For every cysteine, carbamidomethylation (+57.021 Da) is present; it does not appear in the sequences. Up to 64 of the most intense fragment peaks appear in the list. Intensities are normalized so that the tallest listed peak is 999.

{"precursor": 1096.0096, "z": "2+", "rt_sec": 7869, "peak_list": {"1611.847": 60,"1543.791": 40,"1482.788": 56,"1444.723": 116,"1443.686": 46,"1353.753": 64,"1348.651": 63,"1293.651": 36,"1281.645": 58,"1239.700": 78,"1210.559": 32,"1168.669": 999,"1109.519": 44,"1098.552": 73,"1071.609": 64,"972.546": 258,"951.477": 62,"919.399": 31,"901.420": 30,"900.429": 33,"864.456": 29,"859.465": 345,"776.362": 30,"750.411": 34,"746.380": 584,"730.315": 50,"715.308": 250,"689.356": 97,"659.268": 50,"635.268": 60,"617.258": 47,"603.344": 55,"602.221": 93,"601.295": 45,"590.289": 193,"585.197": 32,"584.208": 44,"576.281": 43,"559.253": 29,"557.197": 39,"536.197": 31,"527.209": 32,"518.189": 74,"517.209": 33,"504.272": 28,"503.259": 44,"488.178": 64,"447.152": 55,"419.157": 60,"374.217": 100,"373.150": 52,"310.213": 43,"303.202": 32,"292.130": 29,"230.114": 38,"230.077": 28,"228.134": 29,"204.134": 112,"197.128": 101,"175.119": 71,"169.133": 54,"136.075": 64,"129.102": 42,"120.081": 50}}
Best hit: [Gln->pyro-Glu]-QFNDNLQSYFSNFTQAVGK - 0.99
Modified residues: cyclisation to pyroglutamate on the N-terminus; Chemical formula: C99H139N25O32; Monoisotopic mass: 2190.0018 Da; Error: +1.3 ppm; Bond coverage: 12 of 18; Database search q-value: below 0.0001
Ions assigned: Imm-F = 120.081, y1-H2O = 129.102, Imm-Y = 136.075, y2 = 204.134, int AVG = 228.134, y3 = 303.202, b3 = 373.150, b4 = 488.178, b5-H2O = 584.208, b5-NH3 = 585.197, b5 = 602.221, y6 = 603.344, b6 = 715.308, y7 = 750.411, y8 = 864.456, y16-NH3^2 = 901.420, y9 = 951.477, y10 = 1098.552, y12 = 1348.651

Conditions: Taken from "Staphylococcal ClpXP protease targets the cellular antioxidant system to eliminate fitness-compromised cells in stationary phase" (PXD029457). Taxonomy: Staphylococcus aureus. The peptides result from digestion with trypsin. The data come from Orbitrap Fusion Lumos.